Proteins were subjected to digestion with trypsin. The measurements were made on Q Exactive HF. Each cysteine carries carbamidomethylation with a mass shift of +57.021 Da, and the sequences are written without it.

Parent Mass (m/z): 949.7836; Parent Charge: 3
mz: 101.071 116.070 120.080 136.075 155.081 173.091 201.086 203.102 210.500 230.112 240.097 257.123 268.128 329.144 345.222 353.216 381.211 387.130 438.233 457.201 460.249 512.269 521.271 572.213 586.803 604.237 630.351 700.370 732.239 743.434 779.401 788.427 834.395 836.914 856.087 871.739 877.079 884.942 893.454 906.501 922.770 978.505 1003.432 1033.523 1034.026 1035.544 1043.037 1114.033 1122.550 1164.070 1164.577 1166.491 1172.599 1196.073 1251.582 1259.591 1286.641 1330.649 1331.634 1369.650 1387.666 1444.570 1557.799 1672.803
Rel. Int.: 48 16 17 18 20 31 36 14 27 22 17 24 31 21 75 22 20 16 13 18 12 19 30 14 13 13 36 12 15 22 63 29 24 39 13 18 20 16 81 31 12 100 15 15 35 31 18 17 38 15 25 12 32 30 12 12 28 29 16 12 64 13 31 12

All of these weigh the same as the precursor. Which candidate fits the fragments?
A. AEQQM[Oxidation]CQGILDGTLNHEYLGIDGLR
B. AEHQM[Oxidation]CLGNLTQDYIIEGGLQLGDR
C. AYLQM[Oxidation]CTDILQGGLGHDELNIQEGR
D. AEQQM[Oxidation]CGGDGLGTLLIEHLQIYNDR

A

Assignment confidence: very strong, 99%
Interpreted peaks:
- 101.071: immonium Q
- 136.075: immonium Y
- 173.091: a2+
- 201.086: b2+
- 257.123: QQ internal
- 329.144: b3+
- 345.222: y3+
- 457.201: b4+
- 460.249: y4+
- 586.803: y10++
- 604.237: b5+
- 630.351: y6+
- 700.370: y12++
- 743.434: y7+
- 779.401: y14++
- 836.914: y15++
- 884.942: y16-NH3++
- 893.454: y16++
- 906.501: y8+
- 978.505: y18++
- 1033.523: y19-H2O++
- 1034.026: y19-NH3++
- 1035.544: y9+
- 1114.033: y20-NH3++
- 1122.550: y20++
- 1164.070: y21-CH4SO++
- 1164.577: y21-CH4SO++ iso1
- 1172.599: y10+
- 1196.073: y21++
- 1251.582: y22-NH3++
- 1286.641: y11+
- 1557.799: y14+